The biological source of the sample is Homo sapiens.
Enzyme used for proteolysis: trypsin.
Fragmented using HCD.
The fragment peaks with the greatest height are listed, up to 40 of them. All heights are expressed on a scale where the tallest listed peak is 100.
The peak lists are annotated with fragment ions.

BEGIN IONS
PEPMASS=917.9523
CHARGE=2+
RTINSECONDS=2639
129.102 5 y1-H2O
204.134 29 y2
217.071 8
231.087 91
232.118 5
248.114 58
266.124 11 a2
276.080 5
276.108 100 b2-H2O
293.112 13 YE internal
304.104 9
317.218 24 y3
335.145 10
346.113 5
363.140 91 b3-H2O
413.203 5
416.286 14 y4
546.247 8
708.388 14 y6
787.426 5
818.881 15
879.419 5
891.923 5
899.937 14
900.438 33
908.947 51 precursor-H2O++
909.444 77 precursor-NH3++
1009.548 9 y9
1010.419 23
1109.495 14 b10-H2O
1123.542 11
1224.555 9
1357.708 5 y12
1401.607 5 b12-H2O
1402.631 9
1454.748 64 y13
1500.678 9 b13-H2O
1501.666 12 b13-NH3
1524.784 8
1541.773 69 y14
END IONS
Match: (ac)-NHSPSFNSTIYEVIGK
P(correct): 0.99
Lower-ranked matches: none in contention
PTMs: acetylation on the N-terminus; Monoisotopic mass: 1833.8897 Da; Precursor error: +0.2 ppm; Cleavages seen: 8 of 15; Protein match: Natural killer cell receptor 2B4 (CD244, Q9BZW8); Residues: 332-347; Taxon: Homo sapiens; Measured neutral mass: 1833.890 Da; Order taken from the database: N1-H2, S5-N7, S8-I10, Y11-E12, G15-K16